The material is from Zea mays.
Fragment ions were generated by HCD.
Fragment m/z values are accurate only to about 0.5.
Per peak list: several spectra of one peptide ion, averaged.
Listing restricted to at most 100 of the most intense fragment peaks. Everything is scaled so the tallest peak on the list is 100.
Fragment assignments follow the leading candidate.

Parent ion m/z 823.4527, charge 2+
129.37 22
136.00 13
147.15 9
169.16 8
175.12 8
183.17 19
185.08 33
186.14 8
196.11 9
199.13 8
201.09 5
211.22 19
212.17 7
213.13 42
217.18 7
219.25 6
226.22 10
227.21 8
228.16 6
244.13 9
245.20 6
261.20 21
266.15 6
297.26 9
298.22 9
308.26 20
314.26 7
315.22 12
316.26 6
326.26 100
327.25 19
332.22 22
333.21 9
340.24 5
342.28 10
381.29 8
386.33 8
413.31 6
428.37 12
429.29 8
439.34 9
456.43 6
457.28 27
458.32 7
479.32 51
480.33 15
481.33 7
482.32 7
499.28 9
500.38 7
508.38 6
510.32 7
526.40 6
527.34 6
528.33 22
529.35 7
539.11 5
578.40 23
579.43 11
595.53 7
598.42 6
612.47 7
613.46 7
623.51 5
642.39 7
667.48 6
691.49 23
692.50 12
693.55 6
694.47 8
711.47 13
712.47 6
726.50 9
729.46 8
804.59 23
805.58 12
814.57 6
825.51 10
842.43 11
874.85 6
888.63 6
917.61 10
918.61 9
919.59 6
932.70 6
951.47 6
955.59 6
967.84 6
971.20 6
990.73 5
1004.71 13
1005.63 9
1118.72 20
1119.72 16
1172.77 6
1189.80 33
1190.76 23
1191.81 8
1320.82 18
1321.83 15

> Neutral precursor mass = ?
1644.891 Da. Working: subtract the proton mass 1.00728 from the m/z, then multiply by 2.

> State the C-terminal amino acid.
Lysine (K)

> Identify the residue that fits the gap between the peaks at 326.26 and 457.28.
The gap is 131.02, which matches methionine (M), residue mass 131.04.

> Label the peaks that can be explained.
y1 +K at 147.15 | y2 +N at 261.20 | y3 +A at 332.22 | y4 +F at 479.32 | y5 +V at 578.40 | y6 +L at 691.49 | y7 +I at 804.59 | y8 +I at 917.61 | y9 +S at 1004.71 | y10 +N at 1118.72 | y11 +A at 1189.80 | y11++ at 595.53 | y12 +M at 1320.82 | b2 +DP at 213.13 | b3 +L at 326.26 | b4 +M at 457.28 | b5 +A at 528.33 | b6 +N at 642.39 | b7 +S at 729.46 | b8 +I at 842.43 | b9 +I at 955.59 | y2-NH3 at 244.13 | y3-H2O at 314.26 | y3-NH3 at 315.22 | y11-NH3 at 1172.77 | b3-H2O at 308.26 | b4-H2O at 439.34 | b5-H2O at 510.32 | b7-H2O at 711.47 | b8-NH3 at 825.51 | a2 at 185.08 | a3 at 298.22 | b4 isotope at 458.32 | y4 isotope at 480.33 | b5 isotope at 529.35 | y5 isotope at 579.43 | y6 isotope at 692.50 | y7 isotope at 805.58 | y9 isotope at 1005.63 | y10 isotope at 1119.72 | y11 isotope at 1190.76 | y12 isotope at 1321.83

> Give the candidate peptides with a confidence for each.
DPLMANSIILVFANK
Estimated confidence: near certain, 99%
Other candidates: none found

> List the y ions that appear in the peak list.
y1, y2, y3, y4, y5, y6, y7, y8, y9, y10, y11 and y12.